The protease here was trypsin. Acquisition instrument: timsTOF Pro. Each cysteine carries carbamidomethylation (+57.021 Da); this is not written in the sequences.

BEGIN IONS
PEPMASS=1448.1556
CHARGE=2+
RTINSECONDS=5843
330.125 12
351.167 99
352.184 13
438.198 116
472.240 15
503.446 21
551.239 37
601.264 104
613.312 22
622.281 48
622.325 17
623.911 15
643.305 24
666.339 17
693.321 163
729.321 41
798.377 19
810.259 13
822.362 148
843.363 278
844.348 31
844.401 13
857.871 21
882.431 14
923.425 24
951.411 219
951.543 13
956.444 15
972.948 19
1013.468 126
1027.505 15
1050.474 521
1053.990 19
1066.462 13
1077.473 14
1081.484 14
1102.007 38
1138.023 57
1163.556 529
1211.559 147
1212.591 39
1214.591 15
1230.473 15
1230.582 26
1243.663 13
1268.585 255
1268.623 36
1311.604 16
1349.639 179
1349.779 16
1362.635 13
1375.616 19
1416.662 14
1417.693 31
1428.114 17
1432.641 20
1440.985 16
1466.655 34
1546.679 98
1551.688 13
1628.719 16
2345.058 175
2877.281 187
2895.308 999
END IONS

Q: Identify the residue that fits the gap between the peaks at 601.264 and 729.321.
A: That is a gap of 128.057, so it matches glutamine (Q) (residue mass 128.059).

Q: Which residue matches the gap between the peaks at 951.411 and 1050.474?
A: The match is valine (V): gap 99.063, residue mass 99.068.

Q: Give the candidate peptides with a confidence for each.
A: [Gln->pyro-Glu]-QYYIAAEEVIWDYGPTGINQYSGM[Oxidation]K (confident)

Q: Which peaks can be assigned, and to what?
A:
330.125	int. AEE
351.167	y3
438.198	y4
551.239	b4
601.264	y5
622.281	b5
693.321	b6
729.321	y6
822.362	b7
843.363	y7
857.871	y15-18^2+
923.425	y16^2+
951.411	b8
956.444	y8
972.948	y17^2+
1013.468	y9
1050.474	b9
1102.007	y19^2+
1163.556	b10
1211.559	y11
1268.585	y12
1349.639	b11
1546.679	y14
2345.058	y21
2895.308	parent